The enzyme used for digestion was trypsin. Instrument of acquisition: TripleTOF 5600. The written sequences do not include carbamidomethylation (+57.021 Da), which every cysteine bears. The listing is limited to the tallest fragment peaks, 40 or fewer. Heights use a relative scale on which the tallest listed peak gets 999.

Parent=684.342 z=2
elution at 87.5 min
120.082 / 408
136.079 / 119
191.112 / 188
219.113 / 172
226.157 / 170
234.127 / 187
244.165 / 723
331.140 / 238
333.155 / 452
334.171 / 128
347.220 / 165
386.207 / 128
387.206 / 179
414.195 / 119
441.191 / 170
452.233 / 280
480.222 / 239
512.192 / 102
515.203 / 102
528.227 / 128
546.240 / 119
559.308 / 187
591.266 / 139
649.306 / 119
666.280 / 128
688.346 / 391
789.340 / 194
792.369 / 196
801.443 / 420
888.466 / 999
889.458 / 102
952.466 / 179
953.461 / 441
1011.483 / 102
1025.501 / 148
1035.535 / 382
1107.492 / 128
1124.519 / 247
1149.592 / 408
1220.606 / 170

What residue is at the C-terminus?
Lysine, K.

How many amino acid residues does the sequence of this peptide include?
12 residues.

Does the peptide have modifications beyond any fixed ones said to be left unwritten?
No, none.

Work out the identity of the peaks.
244.165: y2
559.308: y5
688.346: y6
801.443: y7
888.466: y8
1035.535: y9
1220.606: y11
219.113: b2
333.155: b3
480.222: b4
1124.519: b10
226.157: y2-H2O
1107.492: b10-NH3
120.082: F immonium

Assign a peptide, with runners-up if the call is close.
FANFSIESEVPK
Estimated confidence: 99%

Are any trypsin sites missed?
None present.

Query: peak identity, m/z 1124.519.
Assignment for m/z 1124.519: b10, i.e. the first 10 residues (FANFSIESEV), charge 1+.

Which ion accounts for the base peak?
The peak at m/z 888.466 belongs to y8, i.e. the last 8 residues (SIESEVPK), charge 1+.